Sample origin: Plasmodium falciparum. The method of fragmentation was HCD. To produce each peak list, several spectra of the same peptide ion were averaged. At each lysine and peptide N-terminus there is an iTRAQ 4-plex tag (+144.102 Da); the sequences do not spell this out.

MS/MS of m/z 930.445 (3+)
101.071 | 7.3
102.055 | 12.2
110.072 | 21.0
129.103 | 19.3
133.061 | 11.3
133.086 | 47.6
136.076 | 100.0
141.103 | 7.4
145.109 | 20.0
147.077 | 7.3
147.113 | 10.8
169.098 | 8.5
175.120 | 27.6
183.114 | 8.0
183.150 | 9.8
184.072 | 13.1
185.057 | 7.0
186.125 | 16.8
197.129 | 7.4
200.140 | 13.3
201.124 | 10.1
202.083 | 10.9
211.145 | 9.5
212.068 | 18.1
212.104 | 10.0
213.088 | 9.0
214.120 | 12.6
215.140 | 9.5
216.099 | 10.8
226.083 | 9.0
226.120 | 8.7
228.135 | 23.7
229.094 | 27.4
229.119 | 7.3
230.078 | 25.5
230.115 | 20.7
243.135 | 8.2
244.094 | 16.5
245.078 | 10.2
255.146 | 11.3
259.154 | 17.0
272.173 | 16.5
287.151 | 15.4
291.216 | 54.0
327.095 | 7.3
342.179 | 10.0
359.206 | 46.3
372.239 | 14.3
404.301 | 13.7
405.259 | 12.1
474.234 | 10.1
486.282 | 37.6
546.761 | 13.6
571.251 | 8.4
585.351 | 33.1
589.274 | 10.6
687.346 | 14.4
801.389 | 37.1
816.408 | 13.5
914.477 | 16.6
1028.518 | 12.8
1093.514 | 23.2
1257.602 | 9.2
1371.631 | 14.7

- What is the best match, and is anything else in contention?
  1. NINVDDNYINVDNNNINVNDSPR 99%

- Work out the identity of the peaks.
  175.120 y1, 272.173 y2, 359.206 y3, 474.234 y4, 687.346 y6, 801.389 y7, 914.477 y8, 1028.518 y9, 1371.631 y12, 259.154 b1, 372.239 b2, 486.282 b3, 585.351 b4, 255.146 y2-NH3, 342.179 y3-NH3, 571.251 y5-NH3, 136.076 Y immonium, 145.109 tag ion

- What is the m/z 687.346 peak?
  mz=687.346; ion=y6; description=the last 6 residues (VNDSPR), charge 1+